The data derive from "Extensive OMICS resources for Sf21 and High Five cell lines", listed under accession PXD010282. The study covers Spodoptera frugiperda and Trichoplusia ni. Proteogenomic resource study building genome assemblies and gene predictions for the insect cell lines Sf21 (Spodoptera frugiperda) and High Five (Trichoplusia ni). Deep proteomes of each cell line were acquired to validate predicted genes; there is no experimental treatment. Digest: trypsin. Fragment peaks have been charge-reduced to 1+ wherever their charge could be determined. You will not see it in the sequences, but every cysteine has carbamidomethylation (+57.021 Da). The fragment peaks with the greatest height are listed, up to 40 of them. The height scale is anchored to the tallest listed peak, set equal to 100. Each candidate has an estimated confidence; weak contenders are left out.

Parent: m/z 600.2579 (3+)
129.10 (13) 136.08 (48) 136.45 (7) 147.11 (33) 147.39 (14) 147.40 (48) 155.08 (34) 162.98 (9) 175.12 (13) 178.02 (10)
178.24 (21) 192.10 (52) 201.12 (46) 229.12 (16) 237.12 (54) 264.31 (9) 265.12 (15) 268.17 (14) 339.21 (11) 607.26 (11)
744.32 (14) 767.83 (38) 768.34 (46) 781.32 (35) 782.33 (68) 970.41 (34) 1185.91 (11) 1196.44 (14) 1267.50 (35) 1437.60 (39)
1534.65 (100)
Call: YTPGLACEYHEESDK (99%)
Modifications: only the fixed ones | Error: +0.2 ppm | Bond coverage: 7 of 14 | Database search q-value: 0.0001 | Measured neutral mass: 1797.752 Da | Order not shown by the fragments: Y1-T2, G4-L5, C7-Y9, E11-D14
Marked peaks:
  129.10 y1-H2O
  136.08 immonium Y
  147.11 y1
  155.08 internal PG
  237.12 a2
  265.12 b2
  268.17 internal PGL
  607.26 y5
  744.32 y6
  767.83 y13^2+
  768.34 y13^2+ 13C
  1196.44 y9
  1267.50 y10
  1437.60 y12
  1534.65 y13